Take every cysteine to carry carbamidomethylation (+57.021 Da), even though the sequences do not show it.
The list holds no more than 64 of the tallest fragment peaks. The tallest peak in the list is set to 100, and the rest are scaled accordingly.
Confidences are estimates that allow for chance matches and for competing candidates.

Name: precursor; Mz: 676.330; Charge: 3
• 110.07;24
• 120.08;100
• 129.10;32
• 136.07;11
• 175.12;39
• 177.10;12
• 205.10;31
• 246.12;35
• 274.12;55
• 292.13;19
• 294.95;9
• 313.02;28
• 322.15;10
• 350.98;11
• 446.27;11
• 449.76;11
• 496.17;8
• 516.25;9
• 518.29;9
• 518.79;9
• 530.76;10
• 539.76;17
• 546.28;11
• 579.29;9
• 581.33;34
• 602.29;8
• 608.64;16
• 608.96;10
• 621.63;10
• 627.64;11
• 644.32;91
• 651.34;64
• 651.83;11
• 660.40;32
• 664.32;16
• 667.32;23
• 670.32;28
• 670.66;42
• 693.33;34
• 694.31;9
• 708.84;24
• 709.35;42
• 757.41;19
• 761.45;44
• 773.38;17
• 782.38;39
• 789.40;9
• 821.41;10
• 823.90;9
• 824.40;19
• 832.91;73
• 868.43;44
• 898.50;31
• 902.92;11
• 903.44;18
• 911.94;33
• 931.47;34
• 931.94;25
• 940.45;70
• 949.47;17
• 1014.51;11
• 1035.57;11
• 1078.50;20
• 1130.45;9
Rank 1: FGSATFDHEHHTTIVATR (0.99)
PTMs: none
Elemental formula: C89H131N27O28
Backbone bonds with an ion: 13 of 17
Protein: Dual specificity protein kinase CLK3 (CLK3, P49761)
Protein positions: 321-338
Protein's organism: Homo sapiens
Order not fixed by the main ion series: H8-E9, T13-I14, V15-T17
Ion assignments:
- imm. H, 110.07
- imm. F, 120.08
- y1, 175.12
- a2, 177.10
- b2, 205.10
- b3-18, 274.12
- b3, 292.13
- y4, 446.27
- y8^2+, 449.76
- y9^2+, 518.29
- y9^2+ isotope, 518.79
- y15^3+, 579.29
- y11^2+, 651.34
- y6, 660.40
- precursor-18^3+, 670.32
- precursor-17^3+, 670.66
- y12^2+, 708.84
- y7, 761.45
- y13-18^2+, 773.38
- y13^2+, 782.38
- y14-18^2+, 823.90
- y14-17^2+, 824.40
- y14^2+, 832.91
- y15^2+, 868.43
- y8, 898.50
- y16-18^2+, 902.92
- y16-17^2+, 903.44
- y16^2+, 911.94
- y17-18^2+, 931.47
- y17-17^2+, 931.94
- y17^2+, 940.45
- y9, 1035.57

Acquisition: This one is from Homo sapiens. The peptide ions were fragmented by HCD.